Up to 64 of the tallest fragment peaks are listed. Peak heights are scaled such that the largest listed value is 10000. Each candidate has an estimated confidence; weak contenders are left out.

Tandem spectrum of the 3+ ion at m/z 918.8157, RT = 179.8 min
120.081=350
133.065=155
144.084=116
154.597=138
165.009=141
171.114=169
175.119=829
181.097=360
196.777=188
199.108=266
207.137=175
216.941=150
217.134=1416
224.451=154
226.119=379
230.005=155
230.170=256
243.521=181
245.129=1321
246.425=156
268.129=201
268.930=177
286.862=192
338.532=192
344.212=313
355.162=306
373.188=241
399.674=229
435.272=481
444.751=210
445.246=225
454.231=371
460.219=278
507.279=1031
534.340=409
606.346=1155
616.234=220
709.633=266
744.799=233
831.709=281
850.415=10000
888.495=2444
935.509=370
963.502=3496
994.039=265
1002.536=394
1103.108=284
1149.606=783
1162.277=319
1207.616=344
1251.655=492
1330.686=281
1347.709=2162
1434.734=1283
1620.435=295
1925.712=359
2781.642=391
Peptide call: [+229.1629]-NYVEDIPFLSPTFNPQEVFIR
Confidence: 99%
Molecular formula: C127[13C]4H193N28[15N]O36; Theoretical neutral mass: 2753.4268 Da; Share of listed intensity explained: 83%; Backbone bonds with an ion: 14 of 20; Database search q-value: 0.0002; Species: Homo sapiens; Neutral mass: 2753.425 Da; Order not fixed by the main ion series: E4-D5, P7-F8, P11-T12, P15-E17, F19-I20
Marked peaks: 175.119 y1 | 435.272 y3 | 534.340 y4 | 888.495 y7 | 444.751 y7^2+ | 1002.536 y8 | 1149.606 y9 | 1347.709 y11 | 1434.734 y12 | 344.212 b1 | 507.279 b2 | 606.346 b3 | 850.415 b5 | 963.502 b6 | 1207.616 b8 | 1330.686 y11-NH3 | 935.509 a6 | 171.114 internal PT-CO | 181.097 internal PT-H2O | 199.108 internal PT | 217.134 internal PF-CO | 226.119 internal PQ | 245.129 internal PF | 355.162 internal PQE | 445.246 internal PFLS | 454.231 internal PQEV | 460.219 internal PTFN | 120.081 F immonium | 230.170 cleaved tag

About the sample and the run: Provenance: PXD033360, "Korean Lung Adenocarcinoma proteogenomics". The origin of the sample is Homo sapiens. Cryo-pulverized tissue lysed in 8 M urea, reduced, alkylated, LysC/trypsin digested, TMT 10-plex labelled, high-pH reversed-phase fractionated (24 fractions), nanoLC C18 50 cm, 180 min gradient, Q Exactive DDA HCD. Experimental condition: material: lung tissue; clinical group: never-smoker lung adenocarcinoma without EGFR or ALK alteration; extract: tryptic peptides, high-pH reversed-phase fraction, global proteome; fraction: 4. Digestion: trypsin. Setup: Q Exactive, HCD.